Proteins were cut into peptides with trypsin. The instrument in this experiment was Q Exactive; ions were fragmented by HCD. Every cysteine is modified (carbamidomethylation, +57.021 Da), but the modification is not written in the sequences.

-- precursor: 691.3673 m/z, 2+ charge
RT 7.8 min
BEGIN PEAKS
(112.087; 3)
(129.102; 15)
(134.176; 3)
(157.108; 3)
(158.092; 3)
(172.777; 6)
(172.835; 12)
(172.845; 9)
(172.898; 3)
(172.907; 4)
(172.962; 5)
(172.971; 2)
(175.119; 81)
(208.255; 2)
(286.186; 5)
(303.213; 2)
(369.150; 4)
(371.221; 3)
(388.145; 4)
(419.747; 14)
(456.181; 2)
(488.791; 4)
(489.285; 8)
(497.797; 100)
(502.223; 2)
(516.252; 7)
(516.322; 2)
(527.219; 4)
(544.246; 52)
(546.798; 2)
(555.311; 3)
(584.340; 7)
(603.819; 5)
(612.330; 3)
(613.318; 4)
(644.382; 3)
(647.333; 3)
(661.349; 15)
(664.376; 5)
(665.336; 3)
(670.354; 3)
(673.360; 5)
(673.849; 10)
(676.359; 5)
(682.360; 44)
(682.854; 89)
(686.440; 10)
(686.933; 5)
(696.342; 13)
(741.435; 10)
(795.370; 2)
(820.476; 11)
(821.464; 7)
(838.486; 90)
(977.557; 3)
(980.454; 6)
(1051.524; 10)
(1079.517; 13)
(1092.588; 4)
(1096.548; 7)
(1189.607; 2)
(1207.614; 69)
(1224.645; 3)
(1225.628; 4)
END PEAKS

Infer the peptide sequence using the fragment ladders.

Converting the precursor at m/z 691.3673 (2+) to neutral mass gives 1380.720 Da.

y series (read from the C-terminus; start 19.018, water plus a proton):
y1 175.119: +156.101 = R
y2 303.213: +128.094 = K
y? 516.322: +213.109 = a gap consistent with G + R, or N + V
y? 644.382: +128.060 = a gap consistent with Q, or A + G
y? 741.435: +97.053 = P
y? 838.486: +97.051 = P
Step from the final y ion to the whole peptide (MH+): 543.24 = an unassigned stretch

From the N-terminus, the b series, with one proton (1.007) as its origin:
b? 388.145: +387.138 = an unassigned stretch
b? 544.246: +156.101 = R
b? 795.370: +251.124 = an unassigned stretch
b? 980.454: +185.084 = a gap consistent with A + N, or G + Q
b? 1079.517: +99.063 = V
b? 1207.614: +128.097 = K
Step from the final b ion to the whole peptide (MH+ - H2O): 156.10 = R

b 795.370 plus y 644.382 differs from the neutral mass plus two protons by 57.02 = G
b 795.370 plus y 516.322 differs from the neutral mass plus two protons by 71.04 = A
b 980.454 plus y 516.322 differs from the neutral mass plus two protons by 114.04 = perhaps N, or G + G

Reading, N- to C-terminus: {387.138}RPPGA{114.04}VKR (unresolved stretches are given as masses).

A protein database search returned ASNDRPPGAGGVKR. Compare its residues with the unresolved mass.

387.138 Da is ASND, whose residues add up to 387.139.
114.04 Da is GG, whose residues add up to 114.043.
Its calculated mass is 1380.722 Da, and the precursor gives 1380.720.

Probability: 0.99
Annotation:
112.087  Imm-R-NH3
157.108  y1-H2O
158.092  y1-NH3
175.119  y1
286.186  y2-NH3
303.213  y2
371.221  y8(2+)
388.145  b4
419.747  y9(2+)
489.285  y10-NH3(2+)
497.797  y10(2+)
516.252  a5
516.322  y5
527.219  b5-NH3
544.246  b5
546.798  y11-NH3(2+)
555.311  y11(2+)
603.819  y12-NH3(2+)
612.330  y12(2+)
644.382  y7
647.333  y13-NH3(2+)
682.360  prec-H2O(2+)
682.854  prec-NH3(2+)
741.435  y8
795.370  b8
821.464  y9-NH3
838.486  y9
977.557  y10-NH3
980.454  b11
1051.524  a12
1079.517  b12
1092.588  y11-NH3
1189.607  b13-H2O
1207.614  b13